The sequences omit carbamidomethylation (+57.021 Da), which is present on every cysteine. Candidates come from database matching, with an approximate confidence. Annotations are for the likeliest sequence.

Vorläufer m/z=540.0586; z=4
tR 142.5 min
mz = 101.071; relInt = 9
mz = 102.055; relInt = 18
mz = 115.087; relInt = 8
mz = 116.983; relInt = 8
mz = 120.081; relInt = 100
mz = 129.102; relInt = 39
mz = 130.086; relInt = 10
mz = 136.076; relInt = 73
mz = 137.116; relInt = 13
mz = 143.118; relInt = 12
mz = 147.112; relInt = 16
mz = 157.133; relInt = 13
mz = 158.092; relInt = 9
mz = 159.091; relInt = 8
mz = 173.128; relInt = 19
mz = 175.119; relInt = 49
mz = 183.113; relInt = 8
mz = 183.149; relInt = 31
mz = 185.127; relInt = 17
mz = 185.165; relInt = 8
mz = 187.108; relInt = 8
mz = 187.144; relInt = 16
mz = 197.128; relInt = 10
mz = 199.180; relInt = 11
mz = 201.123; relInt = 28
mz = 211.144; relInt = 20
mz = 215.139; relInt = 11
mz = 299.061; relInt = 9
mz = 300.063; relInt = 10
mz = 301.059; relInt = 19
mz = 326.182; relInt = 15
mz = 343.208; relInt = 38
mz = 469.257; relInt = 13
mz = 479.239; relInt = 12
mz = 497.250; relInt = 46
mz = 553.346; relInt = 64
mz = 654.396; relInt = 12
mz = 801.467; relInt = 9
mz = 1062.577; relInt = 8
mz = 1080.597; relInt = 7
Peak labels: y1 +R 175.119, y3 +PA 343.208, y5 +PI 553.346, y6 +T 654.396, y7 +F 801.467, b2 +LP 211.144, b10 1080.597, y1-NH3 158.092, y3-NH3 326.182, b10-H2O 1062.577, a2 183.149, int. SL-CO 173.128, int. SL-H2O 183.113, int. SL 201.123, immonium E 102.055, immonium F 120.081, immonium Y 136.076
Suggested sequence: LPPKVESLESLYFTPIPAR
Confidence: strong, 90%
Next best: none in contention
Modifications: none | Mass error: +7.9 ppm | Intensity explained: 61% | Cleavages seen: 7 of 18 | Source protein: Nuclear mitotic apparatus protein 1 (NUMA1, Q14980) | Residues: 1763-1781 | Observed mass: 2156.205 Da | Order taken from the database: L1-P2, P3-S10, L11-Y12, P15-I16, P17-A18

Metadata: Biological source: Homo sapiens. Sample details: material: breast tumour tissue (FFPE) spiked with super-SILAC mix. Protein digestion was performed with trypsin. Fragmentation by HCD.